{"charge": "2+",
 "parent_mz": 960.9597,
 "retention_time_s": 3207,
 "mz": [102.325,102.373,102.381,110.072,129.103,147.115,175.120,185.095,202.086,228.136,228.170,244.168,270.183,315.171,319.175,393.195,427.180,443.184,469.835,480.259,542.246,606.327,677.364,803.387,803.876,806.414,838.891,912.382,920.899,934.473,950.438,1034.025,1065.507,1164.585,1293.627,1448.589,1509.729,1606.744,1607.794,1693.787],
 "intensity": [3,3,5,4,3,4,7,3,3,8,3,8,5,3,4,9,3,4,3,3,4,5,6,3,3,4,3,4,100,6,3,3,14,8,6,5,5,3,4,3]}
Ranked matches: {"INSPSEEVMQEAFTNPK": 0.99}
Mods: none
Elemental formula: C82H129N21O30S
Monoisotopic mass: 1919.8935 Da
Mass error: +5.9 ppm
Cleavages seen: 12 of 16
From protein: Genetic interactor of prohibitins 3, mitochondrial (GEP3, Q08622)
Taxon: Saccharomyces cerevisiae
Precursor neutral mass: 1919.905 Da
Stretches of unproven order: I1-N2, S5-E6, F13-N15
Peak labels: y1-18 = 129.10; y1 = 147.12; b2 = 228.14; y2 = 244.17; b3 = 315.17; int(PSEE) = 443.18; int(PSEEV) = 542.25; y5 = 606.33; y6 = 677.36; y14^2 = 803.88; y7 = 806.41; y15-17^2 = 838.89; y8 = 934.47; y9 = 1065.51; y10 = 1164.59; y11 = 1293.63; y13 = 1509.73; y14 = 1606.74; y15 = 1693.79

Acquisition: The sample was taken from Saccharomyces cerevisiae. The sample: material: mitochondria; genotype: fmp40 deletion; method: Orbitrap Exploris 480, DDA positive mode. Protease: trypsin. The peptide ions were fragmented by HCD.